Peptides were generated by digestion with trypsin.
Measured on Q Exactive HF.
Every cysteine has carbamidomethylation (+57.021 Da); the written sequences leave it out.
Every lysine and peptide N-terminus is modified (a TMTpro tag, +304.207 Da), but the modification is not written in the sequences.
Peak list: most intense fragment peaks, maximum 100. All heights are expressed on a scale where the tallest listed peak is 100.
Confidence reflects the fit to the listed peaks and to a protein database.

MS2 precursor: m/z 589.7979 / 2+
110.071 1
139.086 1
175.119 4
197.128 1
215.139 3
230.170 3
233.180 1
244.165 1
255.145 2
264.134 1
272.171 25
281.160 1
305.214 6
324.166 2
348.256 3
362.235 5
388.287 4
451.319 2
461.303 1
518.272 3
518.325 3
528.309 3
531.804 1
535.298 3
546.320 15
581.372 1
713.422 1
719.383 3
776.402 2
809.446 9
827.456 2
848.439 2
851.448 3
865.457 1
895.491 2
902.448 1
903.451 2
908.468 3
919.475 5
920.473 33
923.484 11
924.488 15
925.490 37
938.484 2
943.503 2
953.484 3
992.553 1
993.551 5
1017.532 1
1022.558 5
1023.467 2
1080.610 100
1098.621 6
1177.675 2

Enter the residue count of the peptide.
8 residues long.

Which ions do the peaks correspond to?
175.119 [y1 +R], 272.171 [y2 +P], 362.235 [b1 +G], 546.320 [b3 +PS], 255.145 [y2-17], 535.298 [y5-98], 719.383 [y7-98], 528.309 [b3-18], 809.446 [b6-98], 518.325 [a3], 305.214 [intact tag]

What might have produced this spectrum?
GPSPPS[Phospho]PR
Assignment confidence: 0.98